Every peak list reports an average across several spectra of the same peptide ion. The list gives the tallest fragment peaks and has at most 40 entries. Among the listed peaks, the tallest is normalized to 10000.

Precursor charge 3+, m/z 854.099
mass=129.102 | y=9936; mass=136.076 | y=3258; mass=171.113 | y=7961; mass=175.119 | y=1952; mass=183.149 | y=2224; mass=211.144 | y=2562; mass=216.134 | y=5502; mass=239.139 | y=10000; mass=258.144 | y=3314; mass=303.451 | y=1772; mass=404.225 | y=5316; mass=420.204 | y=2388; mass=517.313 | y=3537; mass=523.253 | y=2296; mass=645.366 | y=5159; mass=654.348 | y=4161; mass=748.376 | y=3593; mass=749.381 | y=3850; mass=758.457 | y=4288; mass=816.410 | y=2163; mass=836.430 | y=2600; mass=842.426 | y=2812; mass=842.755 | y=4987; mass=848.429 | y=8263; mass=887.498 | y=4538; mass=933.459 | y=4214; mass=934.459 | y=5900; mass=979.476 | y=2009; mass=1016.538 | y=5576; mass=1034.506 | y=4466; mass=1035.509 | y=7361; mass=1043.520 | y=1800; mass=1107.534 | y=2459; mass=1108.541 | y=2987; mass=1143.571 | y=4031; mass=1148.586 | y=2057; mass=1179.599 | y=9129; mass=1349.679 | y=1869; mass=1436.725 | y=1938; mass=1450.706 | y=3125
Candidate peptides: {"N[Deamidated]APVTFHKLTTSN[Deamidated]LTGQGGTINMR": "high"}
Mods: deamidation on N1 and deamidation on N13; Theoretical neutral mass: 2559.2751 Da
Marked peaks:
prec-NH3^3+	848.429
y10	1034.506
y9	933.459
y7	748.376
y14	1450.706
y3	420.204
y1	175.119

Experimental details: Species: Escherichia coli. Fragmentation was done with HCD.